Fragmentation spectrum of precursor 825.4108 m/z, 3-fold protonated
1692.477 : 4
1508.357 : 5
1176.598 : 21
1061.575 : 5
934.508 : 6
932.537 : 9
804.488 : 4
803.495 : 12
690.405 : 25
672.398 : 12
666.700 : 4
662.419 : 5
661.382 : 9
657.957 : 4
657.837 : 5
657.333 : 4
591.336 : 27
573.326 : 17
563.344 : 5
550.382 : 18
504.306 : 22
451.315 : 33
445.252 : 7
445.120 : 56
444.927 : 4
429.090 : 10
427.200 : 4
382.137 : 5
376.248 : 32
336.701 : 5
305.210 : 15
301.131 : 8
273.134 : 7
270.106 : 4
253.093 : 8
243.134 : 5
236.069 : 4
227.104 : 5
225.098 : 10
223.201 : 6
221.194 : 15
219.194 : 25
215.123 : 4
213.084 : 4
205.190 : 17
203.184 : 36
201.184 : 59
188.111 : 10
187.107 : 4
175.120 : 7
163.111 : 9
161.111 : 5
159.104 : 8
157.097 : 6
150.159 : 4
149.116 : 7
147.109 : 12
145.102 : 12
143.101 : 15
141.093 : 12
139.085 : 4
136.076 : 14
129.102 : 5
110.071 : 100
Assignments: 110.071 immonium H; 136.076 immonium Y; 187.107 int(SV); 225.098 int(DH-CO); 243.134 int(LE); 253.093 int(DH); 273.134 int(HY-CO); 301.131 int(HY); 305.210 whole tag; 376.248 b1; 382.137 int(EDH); 451.315 y1; 504.306 b2; 550.382 y2; 563.344 a3; 573.326 b3-H2O; 591.336 b3; 657.333 b9^2; 657.837 b9^2 iso1; 662.419 a4; 672.398 b4-H2O; 690.405 b4; 803.495 b5; 804.488 b5 iso1; 932.537 b6; 934.508 y6-CH4SO; 1061.575 b7; 1176.598 b8
Putative IDs:
* [iTRAQ8plex]-AQSVLEEDHYGM[Oxidation]EDVK[iTRAQ8plex]	near certain
Formula: C92[13C]14H168N26[15N]2O37S
Share of listed intensity explained: 52%
Order not fixed by the main ion series: Y10-D14

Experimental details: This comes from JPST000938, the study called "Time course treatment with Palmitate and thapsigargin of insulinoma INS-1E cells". Taxon: Rattus rattus. Recorded for this sample: material: INS-1E insulinoma cells; strain: INS-1E. The sample was digested using trypsin. Mass spectrometer LTQ Orbitrap Velos, fragmentation HCD.